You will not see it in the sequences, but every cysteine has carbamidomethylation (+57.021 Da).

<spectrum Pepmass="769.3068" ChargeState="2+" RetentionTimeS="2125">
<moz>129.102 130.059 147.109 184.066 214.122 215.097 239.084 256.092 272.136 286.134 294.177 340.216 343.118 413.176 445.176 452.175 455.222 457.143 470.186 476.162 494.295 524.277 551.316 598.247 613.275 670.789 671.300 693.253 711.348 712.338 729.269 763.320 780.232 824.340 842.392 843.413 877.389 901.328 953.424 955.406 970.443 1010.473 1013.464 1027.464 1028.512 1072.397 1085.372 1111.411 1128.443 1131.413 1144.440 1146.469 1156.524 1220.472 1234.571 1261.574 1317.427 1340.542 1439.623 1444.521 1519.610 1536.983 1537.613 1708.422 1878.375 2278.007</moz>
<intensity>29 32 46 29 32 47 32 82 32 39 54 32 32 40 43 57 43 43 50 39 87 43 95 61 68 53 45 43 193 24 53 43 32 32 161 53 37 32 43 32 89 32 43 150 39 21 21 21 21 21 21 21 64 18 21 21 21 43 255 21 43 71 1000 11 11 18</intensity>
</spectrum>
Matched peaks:
- y1-H2O, 129.10
- y2, 294.18
- b5-H3PO4, 470.19
- y4, 494.30
- y5, 551.32
- b6-H3PO4, 598.25
- y11-H3PO4++, 613.28
- y12-H3PO4++, 670.79
- y6, 711.35
- y7, 842.39
- y8-NH3, 953.42
- y8, 970.44
- y9, 1027.46
- y10, 1156.52
- y12-H3PO4, 1340.54
Call: VDS[Phospho]EGQMCGSIFK
Confidence: 99%
Modifications: phosphorylation on S3; Formula: C60H97N16O25PS2; Mass error: +0.0 ppm; Explained intensity: 30%; Cleavages seen: 8 of 12; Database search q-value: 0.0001; Neutral mass: 1536.599 Da; Residues the ladder does not order: V1-S3, S10-I11, F12-K13

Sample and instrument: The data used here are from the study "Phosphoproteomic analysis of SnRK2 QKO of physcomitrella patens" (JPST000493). The study looks for phosphoproteins that act downstream of SnRK2 protein kinases in abscisic acid (ABA) signalling in the moss Physcomitrella patens. Phosphoproteomes of a SnRK2 quadruple knockout mutant were measured by label-free LC-MS/MS, presumably alongside wild type. The sample: organism: Physcomitrella patens. The proteins underwent trypsin digestion. Instrument = TripleTOF 5600.